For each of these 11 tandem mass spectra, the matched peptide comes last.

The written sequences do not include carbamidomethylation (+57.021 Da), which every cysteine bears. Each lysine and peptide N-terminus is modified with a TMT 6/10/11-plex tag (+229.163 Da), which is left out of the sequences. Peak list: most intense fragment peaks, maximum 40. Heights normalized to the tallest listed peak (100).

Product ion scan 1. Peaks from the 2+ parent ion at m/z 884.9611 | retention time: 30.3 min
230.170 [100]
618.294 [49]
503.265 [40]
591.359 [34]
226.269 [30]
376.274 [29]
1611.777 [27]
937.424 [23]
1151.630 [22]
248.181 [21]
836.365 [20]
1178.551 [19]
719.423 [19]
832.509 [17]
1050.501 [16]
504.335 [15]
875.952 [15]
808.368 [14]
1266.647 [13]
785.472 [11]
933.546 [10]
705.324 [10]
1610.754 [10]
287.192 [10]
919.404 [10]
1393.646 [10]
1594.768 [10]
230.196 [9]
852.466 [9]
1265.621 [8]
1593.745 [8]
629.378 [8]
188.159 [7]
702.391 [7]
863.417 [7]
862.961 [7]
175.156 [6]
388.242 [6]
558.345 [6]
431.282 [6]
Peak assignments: {"376.27": "y1 +K", "504.34": "y2 +Q", "591.36": "y3 +S", "719.42": "y4 +Q", "832.51": "y5 +L", "933.55": "y6 +T", "1151.63": "y8 +SM", "1266.65": "y9 +D", "287.19": "b1 +G", "388.24": "b2 +T", "503.27": "b3 +D", "618.29": "b4 +D", "705.32": "b5 +S", "836.37": "b6 +M", "937.42": "b7 +T", "1050.50": "b8 +L", "1178.55": "b9 +Q", "1393.65": "b11 +SQ", "702.39": "y4-17", "919.40": "b7-18", "808.37": "a6", "875.95": "precursor-18^2", "230.17": "whole tag"}
Proposed peptides:
#1 GTDDSMTLQSQK | very high

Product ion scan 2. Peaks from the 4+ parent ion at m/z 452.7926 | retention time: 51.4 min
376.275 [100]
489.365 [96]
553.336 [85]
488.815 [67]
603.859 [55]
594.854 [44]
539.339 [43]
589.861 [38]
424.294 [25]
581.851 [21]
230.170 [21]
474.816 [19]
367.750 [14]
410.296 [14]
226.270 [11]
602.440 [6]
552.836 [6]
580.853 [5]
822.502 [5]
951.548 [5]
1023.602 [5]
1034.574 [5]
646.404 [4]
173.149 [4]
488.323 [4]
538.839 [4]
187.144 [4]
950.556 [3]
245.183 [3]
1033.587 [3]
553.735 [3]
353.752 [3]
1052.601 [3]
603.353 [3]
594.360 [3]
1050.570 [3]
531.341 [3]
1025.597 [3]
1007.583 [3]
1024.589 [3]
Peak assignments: {"376.28": "y1 +K", "245.18": "y2^2 +I", "602.44": "y3 +L", "488.82": "b4^2", "553.34": "b5^2 +E", "603.86": "b6^2 +T", "594.85": "b6-18^2", "230.17": "whole tag"}
Proposed peptides:
#1 KEIFETLIK | very high

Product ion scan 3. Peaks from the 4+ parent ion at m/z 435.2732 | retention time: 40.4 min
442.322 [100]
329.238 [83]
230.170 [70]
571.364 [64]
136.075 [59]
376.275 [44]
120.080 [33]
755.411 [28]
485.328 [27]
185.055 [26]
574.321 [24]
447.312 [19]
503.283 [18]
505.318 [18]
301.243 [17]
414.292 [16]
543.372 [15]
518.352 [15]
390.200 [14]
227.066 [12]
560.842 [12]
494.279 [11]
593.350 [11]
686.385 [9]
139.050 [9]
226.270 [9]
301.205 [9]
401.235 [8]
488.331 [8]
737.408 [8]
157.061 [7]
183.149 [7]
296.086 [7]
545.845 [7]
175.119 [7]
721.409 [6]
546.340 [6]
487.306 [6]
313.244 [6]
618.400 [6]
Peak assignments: {"376.28": "y1 +K", "505.32": "y2 +E", "618.40": "y3 +L", "488.33": "y4^2 +K", "545.85": "y5^2 +D", "301.21": "b1 +A", "414.29": "b2 +L", "485.33": "b3 +A", "560.84": "b6^2 +YDK", "487.31": "y2-18", "136.08": "Imm-Y", "230.17": "whole tag"}
Proposed peptides:
#1 ALAYDKLEK | very high

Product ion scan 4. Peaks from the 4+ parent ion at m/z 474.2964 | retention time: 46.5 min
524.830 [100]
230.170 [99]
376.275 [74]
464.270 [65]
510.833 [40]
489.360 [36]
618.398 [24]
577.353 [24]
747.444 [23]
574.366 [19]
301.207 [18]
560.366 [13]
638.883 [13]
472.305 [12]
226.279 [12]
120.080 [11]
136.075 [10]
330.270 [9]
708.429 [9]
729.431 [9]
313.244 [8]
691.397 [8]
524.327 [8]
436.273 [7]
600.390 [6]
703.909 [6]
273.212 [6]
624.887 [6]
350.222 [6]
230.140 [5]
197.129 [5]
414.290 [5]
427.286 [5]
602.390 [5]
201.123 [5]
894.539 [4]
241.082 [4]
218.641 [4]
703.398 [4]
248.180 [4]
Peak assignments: {"376.28": "y1 +K", "489.36": "y2 +L", "618.40": "y3 +E", "747.44": "y4 +E", "602.39": "y6^2 +KV", "301.21": "b1 +A", "464.27": "b2 +Y", "577.35": "b3 +I", "691.40": "b4 +N", "524.83": "b5^2 +K", "574.37": "b6^2 +V", "638.88": "b7^2 +E", "600.39": "y3-18", "729.43": "y4-18", "273.21": "a1", "436.27": "a2", "472.31": "NK internal", "136.08": "Imm-Y", "230.17": "whole tag"}
Proposed peptides:
#1 AYINKVEELK | very high

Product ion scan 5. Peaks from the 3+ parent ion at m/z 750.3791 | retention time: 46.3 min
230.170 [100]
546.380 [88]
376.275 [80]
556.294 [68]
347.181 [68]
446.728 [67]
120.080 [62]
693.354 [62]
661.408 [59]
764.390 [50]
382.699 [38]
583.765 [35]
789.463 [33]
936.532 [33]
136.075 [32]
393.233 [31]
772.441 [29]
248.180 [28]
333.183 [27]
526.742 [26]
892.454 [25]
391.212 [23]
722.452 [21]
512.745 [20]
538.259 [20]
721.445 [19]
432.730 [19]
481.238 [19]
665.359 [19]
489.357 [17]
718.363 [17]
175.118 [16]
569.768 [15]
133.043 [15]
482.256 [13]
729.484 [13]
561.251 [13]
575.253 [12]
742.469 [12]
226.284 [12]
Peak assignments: {"376.28": "y1 +K", "489.36": "y2 +L", "546.38": "y3 +G", "661.41": "y4 +D", "789.46": "y5 +Q", "936.53": "y6 +F", "393.23": "b1 +Y", "556.29": "b2 +Y", "693.35": "b3 +H", "347.18": "b3^2", "764.39": "b4 +A", "382.70": "b4^2", "892.45": "b5 +Q", "446.73": "b5^2", "526.74": "b6^2 +C", "583.77": "b7^2 +N", "772.44": "y5-17", "575.25": "b7-17^2", "665.36": "a3", "120.08": "Imm-F", "133.04": "Imm-C(cam)", "136.08": "Imm-Y", "230.17": "whole tag"}
Proposed peptides:
#1 YYHAQCNFFQDGLK | very high

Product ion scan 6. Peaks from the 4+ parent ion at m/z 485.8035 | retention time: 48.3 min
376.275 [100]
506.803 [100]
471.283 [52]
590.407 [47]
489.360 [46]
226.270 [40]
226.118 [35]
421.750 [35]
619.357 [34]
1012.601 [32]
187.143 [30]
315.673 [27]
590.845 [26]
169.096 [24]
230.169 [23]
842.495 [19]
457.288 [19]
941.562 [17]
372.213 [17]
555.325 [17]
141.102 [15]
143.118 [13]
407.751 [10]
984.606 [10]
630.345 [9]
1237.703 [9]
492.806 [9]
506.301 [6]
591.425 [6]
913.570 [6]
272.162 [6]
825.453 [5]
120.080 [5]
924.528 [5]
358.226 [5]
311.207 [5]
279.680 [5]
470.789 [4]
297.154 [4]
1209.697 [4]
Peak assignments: {"376.28": "y1 +K", "489.36": "y2 +L", "590.41": "y3 +T", "630.35": "b3 +RED", "315.67": "b3^2", "372.21": "b4^2 +L", "842.50": "b5 +V", "421.75": "b5^2", "941.56": "b6 +V", "471.28": "b6^2", "1012.60": "b7 +A", "506.80": "b7^2", "555.33": "b8^2 +P", "590.85": "b9^2 +A", "1237.70": "b10 +G", "619.36": "b10^2", "924.53": "b6-17", "913.57": "a6", "984.61": "a7", "141.10": "AP-28 internal", "169.10": "AP internal", "226.12": "PAG internal", "272.16": "GIT internal", "297.15": "APAG internal", "230.17": "whole tag"}
Proposed peptides:
#1 REDLVVAPAGITLK | very high

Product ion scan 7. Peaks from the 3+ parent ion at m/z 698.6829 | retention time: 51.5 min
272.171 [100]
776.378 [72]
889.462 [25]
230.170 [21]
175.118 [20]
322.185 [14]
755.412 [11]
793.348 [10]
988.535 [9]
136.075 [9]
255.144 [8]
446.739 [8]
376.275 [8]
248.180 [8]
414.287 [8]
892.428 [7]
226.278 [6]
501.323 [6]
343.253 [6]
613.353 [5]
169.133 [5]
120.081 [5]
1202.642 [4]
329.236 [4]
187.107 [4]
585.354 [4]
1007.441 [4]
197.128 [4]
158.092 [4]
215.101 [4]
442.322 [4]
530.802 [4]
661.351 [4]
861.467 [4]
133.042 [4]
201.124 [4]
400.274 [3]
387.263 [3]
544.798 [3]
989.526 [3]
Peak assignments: {"175.12": "y1 +R", "272.17": "y2 +P", "793.35": "y7", "1007.44": "y9 +DV", "343.25": "b1 +L", "414.29": "b2 +A", "501.32": "b3 +S", "661.35": "b4 +C", "776.38": "b5 +D", "889.46": "b6 +I", "988.54": "b7 +V", "158.09": "y1-17", "255.14": "y2-17", "861.47": "a6", "187.11": "VD-28 internal", "215.10": "VD internal", "133.04": "Imm-C(cam)", "136.08": "Imm-Y", "230.17": "whole tag"}
Proposed peptides:
#1 LASCDIVVDVGGEYDPR | very high

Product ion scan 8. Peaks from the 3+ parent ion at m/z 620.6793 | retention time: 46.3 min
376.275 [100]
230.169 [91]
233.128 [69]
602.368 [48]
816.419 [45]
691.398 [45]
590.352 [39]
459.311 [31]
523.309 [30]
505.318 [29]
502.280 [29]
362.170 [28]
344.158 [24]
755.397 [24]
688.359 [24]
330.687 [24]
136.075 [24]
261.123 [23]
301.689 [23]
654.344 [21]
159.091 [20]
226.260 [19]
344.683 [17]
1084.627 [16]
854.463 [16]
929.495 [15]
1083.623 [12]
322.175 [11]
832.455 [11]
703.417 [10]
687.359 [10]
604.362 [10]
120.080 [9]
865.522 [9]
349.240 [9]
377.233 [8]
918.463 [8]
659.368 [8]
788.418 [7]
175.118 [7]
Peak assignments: {"376.28": "y1 +K", "505.32": "y2 +E", "602.37": "y3 +P", "301.69": "y3^2", "703.42": "y4 +T", "832.46": "y5 +E", "502.28": "b3 +ANS", "688.36": "b4 +W", "816.42": "b5 +Q", "929.50": "b6 +L", "788.42": "a5", "159.09": "Imm-W", "230.17": "whole tag"}
Proposed peptides:
#1 ANSWQLVETPEK | very high

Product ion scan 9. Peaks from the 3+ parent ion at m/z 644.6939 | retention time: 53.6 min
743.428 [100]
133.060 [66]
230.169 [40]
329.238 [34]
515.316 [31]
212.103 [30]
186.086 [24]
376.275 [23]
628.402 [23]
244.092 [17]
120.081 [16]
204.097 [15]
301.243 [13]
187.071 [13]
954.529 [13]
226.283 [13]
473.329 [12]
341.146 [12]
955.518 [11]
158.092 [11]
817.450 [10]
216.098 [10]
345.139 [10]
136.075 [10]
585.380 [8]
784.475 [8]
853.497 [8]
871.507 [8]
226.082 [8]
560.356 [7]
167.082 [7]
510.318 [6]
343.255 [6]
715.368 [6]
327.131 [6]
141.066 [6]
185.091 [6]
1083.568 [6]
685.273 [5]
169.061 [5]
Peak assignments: {"376.28": "y1 +K", "473.33": "y2 +P", "560.36": "y3 +S", "817.45": "y5 +PC", "343.26": "b1 +L", "585.38": "b3 +LE", "784.48": "b5 +AQ", "871.51": "b6 +S", "853.50": "b6-18", "230.17": "whole tag"}
Proposed peptides:
#1 LLEAQSLMPCSPK | high

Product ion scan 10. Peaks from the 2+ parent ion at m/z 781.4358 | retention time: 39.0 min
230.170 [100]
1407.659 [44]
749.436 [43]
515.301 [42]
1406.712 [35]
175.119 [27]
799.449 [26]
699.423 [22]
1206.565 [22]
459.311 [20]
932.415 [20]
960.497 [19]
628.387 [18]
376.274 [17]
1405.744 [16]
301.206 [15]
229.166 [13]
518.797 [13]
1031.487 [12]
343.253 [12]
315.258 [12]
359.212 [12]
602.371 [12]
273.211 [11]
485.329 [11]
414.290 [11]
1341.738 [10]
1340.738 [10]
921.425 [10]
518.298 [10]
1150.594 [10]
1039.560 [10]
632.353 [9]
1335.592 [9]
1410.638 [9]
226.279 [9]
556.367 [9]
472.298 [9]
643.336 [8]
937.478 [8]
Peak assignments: {"376.27": "y1 +K", "343.25": "b1 +I", "515.30": "b3 +GD", "628.39": "b4 +L", "699.42": "b5 +A", "1039.56": "b8 +PQD", "459.31": "y2-64", "799.45": "y5-64", "315.26": "a1", "749.44": "precursor-64^2", "230.17": "whole tag"}
Proposed peptides:
#1 IGDLAPQDM(ox)K | very high

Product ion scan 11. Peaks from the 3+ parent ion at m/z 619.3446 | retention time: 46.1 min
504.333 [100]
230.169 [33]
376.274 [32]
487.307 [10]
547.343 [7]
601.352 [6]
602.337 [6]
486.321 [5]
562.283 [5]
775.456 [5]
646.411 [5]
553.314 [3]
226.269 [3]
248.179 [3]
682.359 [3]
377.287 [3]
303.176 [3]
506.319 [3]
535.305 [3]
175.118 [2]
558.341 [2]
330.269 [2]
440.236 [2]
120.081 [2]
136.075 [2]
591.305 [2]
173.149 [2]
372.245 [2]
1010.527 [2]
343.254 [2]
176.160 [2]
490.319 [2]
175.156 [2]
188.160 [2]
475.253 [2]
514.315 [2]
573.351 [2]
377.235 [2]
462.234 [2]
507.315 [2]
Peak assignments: {"175.12": "y1 +R", "303.18": "y3 +GA", "440.24": "y4 +H", "553.31": "y5 +L", "682.36": "y6 +E", "1010.53": "y10", "377.24": "b1 +F", "490.32": "b2 +I", "547.34": "b3 +G", "646.41": "b4 +V", "775.46": "b5 +E", "120.08": "Imm-F", "230.17": "whole tag"}
Proposed peptides:
#1 FIGVEAGGTLELHGAR | high

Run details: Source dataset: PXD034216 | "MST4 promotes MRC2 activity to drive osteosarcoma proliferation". The analysed material came from Homo sapiens. Experimental condition: strain: SaOS-2; material: osteosarcoma cells; tmt mix: MST4 overexpression and empty vector control, three replicates each. Proteins were proteolysed with trypsin. MS2 spectra: HCD, acquired on Orbitrap Fusion.